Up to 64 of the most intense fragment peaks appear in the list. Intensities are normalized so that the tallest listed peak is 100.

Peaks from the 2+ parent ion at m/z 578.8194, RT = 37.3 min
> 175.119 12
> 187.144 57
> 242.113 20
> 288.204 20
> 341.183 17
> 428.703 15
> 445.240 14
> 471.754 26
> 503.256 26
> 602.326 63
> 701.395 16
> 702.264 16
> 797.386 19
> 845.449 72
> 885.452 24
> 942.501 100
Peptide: TIPGSVVAQER
Reliability: very strong
Modifications: none
Calculated mass: 1155.6248 Da
Share of listed intensity explained: 79%
Bond coverage: 6 of 10
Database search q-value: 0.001
Specificity: one end was not made by the enzyme
Stretches of unproven order: T1-I2, G4-S5, A8-E10
What each peak is:
y1	175.119
a2	187.144
internal PGS	242.113
internal PGSV	341.183
y9^2	471.754
y4	503.256
y5	602.326
y6	701.395
y8	845.449
y9	942.501

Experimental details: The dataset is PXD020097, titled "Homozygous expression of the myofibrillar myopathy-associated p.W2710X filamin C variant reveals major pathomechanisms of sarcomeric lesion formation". Species: Mus musculus. Experimental condition: material: soleus muscle fiber sarcoplasm, laser-microdissected; extract: tryptic digest. Digestion protease: trypsin. Run on Q Exactive.